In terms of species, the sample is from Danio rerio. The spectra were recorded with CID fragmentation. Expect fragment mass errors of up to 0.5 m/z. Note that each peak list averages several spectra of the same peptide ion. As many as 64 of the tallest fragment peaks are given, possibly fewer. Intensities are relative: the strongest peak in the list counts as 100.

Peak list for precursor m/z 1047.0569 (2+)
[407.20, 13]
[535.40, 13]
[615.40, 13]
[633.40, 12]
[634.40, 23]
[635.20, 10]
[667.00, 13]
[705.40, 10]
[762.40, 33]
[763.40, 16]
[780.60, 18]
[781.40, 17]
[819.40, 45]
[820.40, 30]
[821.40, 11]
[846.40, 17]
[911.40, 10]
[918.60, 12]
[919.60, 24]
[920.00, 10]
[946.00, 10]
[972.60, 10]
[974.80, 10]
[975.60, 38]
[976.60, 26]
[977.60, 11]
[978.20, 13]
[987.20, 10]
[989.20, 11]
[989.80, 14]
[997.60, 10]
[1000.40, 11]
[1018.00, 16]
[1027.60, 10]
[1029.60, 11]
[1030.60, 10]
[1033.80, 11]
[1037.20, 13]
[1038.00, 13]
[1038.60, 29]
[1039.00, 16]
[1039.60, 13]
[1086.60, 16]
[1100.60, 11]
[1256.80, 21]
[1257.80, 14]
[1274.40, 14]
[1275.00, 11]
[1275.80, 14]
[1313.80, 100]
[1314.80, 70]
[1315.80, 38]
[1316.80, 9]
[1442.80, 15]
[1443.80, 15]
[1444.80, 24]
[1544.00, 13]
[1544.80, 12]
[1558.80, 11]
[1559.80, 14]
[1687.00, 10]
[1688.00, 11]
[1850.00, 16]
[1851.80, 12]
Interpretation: IAAFFTEPIQGVGGAVQYPK - confident, 99%
Formula: C99H149N23O27
Intensity explained: 56%
Backbone bonds with an ion: 12 of 19
Annotation: 407.20: y3; 535.40: y4; 633.40: b6-18; 634.40: y5; 705.40: y6; 762.40: y7 or b7-18; 819.40: y8; 820.40: y8 iso1; 918.60: y9; 919.60: y17(2+); 972.60: b9-18; 975.60: y10; 976.60: y10 iso1; 1086.60: y11-17; 1100.60: b10-18; 1256.80: b12-18; 1257.80: b12-18 iso1; 1313.80: y13; 1314.80: y13 iso1; 1442.80: y14; 1443.80: y14 iso1; 1544.00: y15; 1544.80: y15 iso1; 1558.80: b16; 1559.80: b16 iso1; 1687.00: b17; 1688.00: b17 iso1; 1850.00: b18